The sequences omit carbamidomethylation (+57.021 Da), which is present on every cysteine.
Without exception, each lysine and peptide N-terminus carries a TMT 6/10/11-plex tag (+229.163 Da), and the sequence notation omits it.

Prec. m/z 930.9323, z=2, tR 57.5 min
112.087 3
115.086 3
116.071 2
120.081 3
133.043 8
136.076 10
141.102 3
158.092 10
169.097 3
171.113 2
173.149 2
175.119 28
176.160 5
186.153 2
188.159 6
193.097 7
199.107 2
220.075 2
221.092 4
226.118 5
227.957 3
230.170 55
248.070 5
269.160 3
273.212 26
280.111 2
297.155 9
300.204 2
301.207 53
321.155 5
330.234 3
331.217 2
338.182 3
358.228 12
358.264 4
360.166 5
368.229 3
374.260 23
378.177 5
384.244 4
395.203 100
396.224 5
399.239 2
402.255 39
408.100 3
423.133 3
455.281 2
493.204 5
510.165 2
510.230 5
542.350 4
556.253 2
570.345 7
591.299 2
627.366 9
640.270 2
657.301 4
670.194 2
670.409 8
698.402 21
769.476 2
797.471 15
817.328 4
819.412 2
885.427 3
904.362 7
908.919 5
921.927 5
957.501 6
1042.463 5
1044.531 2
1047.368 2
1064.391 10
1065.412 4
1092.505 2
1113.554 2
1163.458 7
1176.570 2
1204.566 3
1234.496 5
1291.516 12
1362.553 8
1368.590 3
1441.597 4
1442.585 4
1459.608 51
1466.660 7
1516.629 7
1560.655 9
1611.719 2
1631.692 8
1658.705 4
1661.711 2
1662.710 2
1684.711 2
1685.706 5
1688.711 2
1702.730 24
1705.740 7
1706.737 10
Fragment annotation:
  395.20 y3
  230.17 whole tag
  301.21 b1
  1459.61 y13
  402.26 b2
  175.12 y1
  273.21 a1
  374.26 a2
  698.40 b6
  797.47 b7
  1291.52 y11
  136.08 immonium Y
  1064.39 y8
  158.09 y1-17
  627.37 b5
  1560.66 y14
  297.16 internal PAGA
  1362.55 y12
  133.04 immonium C(cam)
  670.41 a6
  1163.46 y9
  193.10 internal GY-28
  1466.66 b12
  904.36 y7
  570.35 b4
  957.50 b8
  921.93 precursor-18^2
  378.18 y3-17
  396.22 internal PAGAV
  248.07 internal CS
  510.23 y4
  493.20 y4-17
  226.12 internal PAG
  1234.50 y10
  321.16 y2-17
  1442.59 y13-17
  1441.60 y13-18
  384.24 b2-18
  817.33 y6
  657.30 y5
  221.09 internal GY
  542.35 a4
  120.08 immonium F
  141.10 internal PA-28
  408.10 internal CSC
  423.13 internal CFD
  112.09 immonium R-17
  169.10 internal PA
  1204.57 b10
  338.18 y2
  1176.57 a10
  171.11 internal AV
  1044.53 b9
  556.25 internal PAGAVC
  199.11 internal TP
  769.48 a7
  1047.37 y8-17
  220.08 internal CS-28
  510.17 internal SCFD
  640.27 y5-17
Ranked matches:
  ATPAGAVCSCFDGYR [high, 99%]
Elemental formula: C76[13C]4H122N21[15N]O25S2
Precursor error: +0.2 ppm
Intensity explained: 80%
Backbone bonds with an ion: 14 of 14
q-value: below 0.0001
Observed mass: 1859.850 Da

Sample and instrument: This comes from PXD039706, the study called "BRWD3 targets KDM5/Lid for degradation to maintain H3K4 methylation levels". Organism: Drosophila melanogaster. Sample details: material: embryos; time: 18-24 h after egg laying; extract: anti-HA immunoprecipitation; mixed conditions: BRWD3-HA IP and Oregon-R control IP, 3 replicates each. Enzyme used for proteolysis: trypsin. The instrument in this experiment was Orbitrap Fusion; ions were fragmented by HCD.